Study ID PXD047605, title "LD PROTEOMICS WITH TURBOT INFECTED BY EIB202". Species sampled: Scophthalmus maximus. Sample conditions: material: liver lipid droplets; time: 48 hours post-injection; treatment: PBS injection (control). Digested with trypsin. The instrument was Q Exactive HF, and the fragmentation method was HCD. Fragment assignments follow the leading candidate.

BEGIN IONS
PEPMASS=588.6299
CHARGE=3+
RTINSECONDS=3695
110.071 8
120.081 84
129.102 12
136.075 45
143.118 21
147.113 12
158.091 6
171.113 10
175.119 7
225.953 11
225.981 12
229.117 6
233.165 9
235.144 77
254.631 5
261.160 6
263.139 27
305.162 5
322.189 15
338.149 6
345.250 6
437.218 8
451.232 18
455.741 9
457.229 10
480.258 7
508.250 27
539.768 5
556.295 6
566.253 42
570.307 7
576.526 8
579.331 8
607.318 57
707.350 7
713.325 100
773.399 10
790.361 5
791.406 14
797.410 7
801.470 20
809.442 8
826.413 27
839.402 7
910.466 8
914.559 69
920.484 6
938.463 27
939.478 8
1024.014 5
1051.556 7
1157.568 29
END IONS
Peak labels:
| m/z | ion |
|---|---|
| 175.119 | y1 +R |
| 322.189 | y2 +F |
| 451.232 | y3 +E |
| 566.253 | y4 +D |
| 713.325 | y5 +F |
| 826.413 | y6 +I |
| 1157.568 | y9 +PSF |
| 171.113 | b2 +VA |
| 508.250 | b5 +EAH |
| 254.631 | b5 2+ |
| 607.318 | b6 +V |
| 791.406 | b8 +PS |
| 938.463 | b9 +F |
| 1051.556 | b10 +I |
| 158.091 | y1-NH3 |
| 305.162 | y2-NH3 |
| 773.399 | b8-H2O |
| 143.118 | a2 |
| 480.258 | a5 |
| 233.165 | internal FI-CO |
| 261.160 | internal FI |
| 110.071 | immonium H |
| 120.081 | immonium F |
ID: VAEAHVPSFIFDEFR (confidence 0.99)
PTMs: none
Monoisotopic mass: 1762.8679 Da
Explained intensity: 56%
Bonds covered: 10 of 14
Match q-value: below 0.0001
Neutral mass: 1762.868 Da
Stretches of unproven order: V1-A2, E3-H5, P7-S8